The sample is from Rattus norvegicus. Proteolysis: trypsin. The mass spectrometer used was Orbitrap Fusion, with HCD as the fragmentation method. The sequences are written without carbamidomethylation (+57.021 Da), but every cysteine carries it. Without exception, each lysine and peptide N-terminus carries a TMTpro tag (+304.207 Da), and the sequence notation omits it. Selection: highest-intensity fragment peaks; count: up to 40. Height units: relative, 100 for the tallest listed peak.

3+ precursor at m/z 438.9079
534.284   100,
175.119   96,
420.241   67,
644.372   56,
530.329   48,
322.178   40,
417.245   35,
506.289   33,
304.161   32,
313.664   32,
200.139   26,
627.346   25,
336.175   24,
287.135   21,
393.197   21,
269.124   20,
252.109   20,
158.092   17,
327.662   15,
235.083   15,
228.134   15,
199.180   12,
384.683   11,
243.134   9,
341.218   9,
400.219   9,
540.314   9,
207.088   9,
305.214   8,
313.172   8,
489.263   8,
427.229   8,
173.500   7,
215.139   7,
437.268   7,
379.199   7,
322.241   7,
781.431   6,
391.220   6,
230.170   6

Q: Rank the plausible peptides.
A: DNHNLIER
Estimated confidence: very strong

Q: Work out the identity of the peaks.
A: 158.09 = y1-NH3, 175.12 = y1, 200.14 = internal-NL-CO, 215.14 = internal-IE-CO, 228.13 = internal-NL, 243.13 = internal-IE, 252.11 = internal-NH, 287.14 = y2-NH3, 304.16 = y2, 305.21 = cleaved tag, 327.66 = b3-NH3^2, 336.18 = b3^2, 341.22 = internal-NLI, 384.68 = b4-NH3^2, 391.22 = y6^2, 393.20 = b4^2, 400.22 = y3-NH3, 417.25 = y3, 420.24 = b1, 530.33 = y4, 534.28 = b2, 627.35 = y5-NH3, 644.37 = y5, 781.43 = y6

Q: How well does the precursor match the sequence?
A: Referenced to the computed m/z of 438.9077, the error is +0.5 ppm.

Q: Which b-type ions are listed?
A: b1, b2, b3 and b4.

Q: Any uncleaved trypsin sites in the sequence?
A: None present.

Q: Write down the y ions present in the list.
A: y1, y2, y3, y4, y5 and y6.